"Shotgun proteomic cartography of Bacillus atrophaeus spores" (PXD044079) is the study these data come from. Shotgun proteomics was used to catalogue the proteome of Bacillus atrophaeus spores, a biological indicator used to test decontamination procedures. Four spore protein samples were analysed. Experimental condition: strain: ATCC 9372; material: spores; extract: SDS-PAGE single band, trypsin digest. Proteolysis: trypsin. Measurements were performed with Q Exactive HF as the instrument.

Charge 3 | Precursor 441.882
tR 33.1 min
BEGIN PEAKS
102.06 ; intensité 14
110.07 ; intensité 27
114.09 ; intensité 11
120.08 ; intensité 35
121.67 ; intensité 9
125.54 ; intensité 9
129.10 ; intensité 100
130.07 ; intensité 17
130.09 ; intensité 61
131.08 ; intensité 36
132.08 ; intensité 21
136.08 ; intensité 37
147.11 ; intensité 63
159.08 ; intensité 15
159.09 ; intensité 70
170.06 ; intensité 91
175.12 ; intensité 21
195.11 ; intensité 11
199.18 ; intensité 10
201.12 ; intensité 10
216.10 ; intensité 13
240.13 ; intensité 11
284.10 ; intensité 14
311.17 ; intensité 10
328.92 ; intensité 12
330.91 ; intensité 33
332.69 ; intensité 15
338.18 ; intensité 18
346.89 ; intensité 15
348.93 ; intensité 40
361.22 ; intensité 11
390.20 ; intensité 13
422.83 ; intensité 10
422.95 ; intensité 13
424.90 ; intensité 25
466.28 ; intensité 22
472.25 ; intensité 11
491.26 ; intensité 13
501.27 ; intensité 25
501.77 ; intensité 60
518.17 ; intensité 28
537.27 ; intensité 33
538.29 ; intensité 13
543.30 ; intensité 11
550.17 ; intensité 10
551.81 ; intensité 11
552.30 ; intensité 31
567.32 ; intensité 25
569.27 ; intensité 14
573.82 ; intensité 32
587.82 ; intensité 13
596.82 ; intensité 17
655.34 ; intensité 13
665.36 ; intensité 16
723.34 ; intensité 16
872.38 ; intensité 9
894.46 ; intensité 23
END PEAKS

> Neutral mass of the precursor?
1322.624 Da, obtained as 3 × (m/z − 1.00728).

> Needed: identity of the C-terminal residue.
Lysine (K).

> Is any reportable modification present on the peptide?
None.

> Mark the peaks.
{"102.06": "imm E", "120.08": "imm F", "129.10": "y1-H2O", "130.09": "y1-NH3", "147.11": "y1", "159.09": "imm W", "284.10": "b2-NH3", "390.20": "y3", "537.27": "y4", "569.27": "y9++", "665.36": "y5", "894.46": "y7"}

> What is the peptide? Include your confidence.
WNETQKFNEK 0.99

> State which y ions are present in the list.
y1, y3, y4, y5, y7 and y9.